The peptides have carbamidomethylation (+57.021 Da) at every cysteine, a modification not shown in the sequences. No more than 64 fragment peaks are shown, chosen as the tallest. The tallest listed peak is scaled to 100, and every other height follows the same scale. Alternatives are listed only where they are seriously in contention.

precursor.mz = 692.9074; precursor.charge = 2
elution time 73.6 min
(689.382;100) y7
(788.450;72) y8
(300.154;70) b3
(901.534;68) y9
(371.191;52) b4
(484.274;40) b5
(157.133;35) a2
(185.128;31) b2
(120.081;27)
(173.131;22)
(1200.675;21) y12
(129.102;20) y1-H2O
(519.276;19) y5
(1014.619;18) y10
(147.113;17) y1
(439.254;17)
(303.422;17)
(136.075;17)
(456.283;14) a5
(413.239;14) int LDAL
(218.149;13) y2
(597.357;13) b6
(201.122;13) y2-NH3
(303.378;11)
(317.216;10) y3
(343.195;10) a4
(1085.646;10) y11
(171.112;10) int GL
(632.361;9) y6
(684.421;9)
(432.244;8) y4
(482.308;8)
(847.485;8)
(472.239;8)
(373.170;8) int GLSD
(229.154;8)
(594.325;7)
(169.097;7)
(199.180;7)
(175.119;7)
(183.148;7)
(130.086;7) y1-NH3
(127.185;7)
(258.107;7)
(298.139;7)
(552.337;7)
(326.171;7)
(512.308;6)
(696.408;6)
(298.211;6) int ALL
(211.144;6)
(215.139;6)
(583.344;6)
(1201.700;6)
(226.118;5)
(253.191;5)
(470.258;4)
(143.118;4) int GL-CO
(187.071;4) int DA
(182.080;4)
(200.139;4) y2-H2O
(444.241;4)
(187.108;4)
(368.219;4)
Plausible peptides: {"ALDALLVGLSDVAK": "99%"}
PTMs: none
Error: +2.1 ppm
Matched intensity: 72%
Bonds covered: 12 of 13
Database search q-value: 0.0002
Order not fixed by the main ion series: A1-L2

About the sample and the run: Protein cleavage by trypsin. Ions fragmented via HCD.